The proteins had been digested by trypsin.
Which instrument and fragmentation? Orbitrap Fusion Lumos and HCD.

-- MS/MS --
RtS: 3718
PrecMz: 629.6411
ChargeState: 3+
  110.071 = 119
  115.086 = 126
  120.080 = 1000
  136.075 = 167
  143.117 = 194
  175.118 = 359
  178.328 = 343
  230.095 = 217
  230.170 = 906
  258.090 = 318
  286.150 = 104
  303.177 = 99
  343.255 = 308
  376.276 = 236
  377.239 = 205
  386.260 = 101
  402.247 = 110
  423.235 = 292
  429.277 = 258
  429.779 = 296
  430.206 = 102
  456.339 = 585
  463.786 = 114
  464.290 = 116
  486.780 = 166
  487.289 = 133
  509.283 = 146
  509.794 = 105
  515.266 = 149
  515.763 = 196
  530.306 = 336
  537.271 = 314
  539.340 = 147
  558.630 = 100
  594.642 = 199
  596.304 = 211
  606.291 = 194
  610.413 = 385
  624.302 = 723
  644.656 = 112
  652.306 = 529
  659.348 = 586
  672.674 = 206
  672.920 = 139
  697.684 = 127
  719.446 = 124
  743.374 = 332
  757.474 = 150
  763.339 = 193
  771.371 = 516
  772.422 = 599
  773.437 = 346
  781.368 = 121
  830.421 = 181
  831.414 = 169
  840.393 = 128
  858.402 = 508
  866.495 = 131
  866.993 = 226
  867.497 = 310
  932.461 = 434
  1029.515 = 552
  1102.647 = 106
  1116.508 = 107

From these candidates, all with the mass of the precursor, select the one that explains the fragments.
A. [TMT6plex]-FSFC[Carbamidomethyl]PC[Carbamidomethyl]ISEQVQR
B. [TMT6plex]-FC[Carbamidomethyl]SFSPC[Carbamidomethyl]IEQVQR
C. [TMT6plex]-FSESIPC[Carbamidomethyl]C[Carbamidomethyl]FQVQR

Option B.

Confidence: 0.99
Peaks accounted for: imm(F) = 120.080, y1 = 175.118, internal PC[Carbamidomethyl]-CO = 230.095, whole tag = 230.170, internal PC[Carbamidomethyl] = 258.090, y2-NH3 = 286.150, y2 = 303.177, b1 = 377.239, y3 = 402.247, y8++ = 515.266, y4 = 530.306, b2 = 537.271, a3 = 596.304, b3-H2O = 606.291, b3 = 624.302, y5 = 659.348, a4 = 743.374, b4 = 771.371, b5-H2O = 840.393, b5 = 858.402, y7 = 932.461, y8 = 1029.515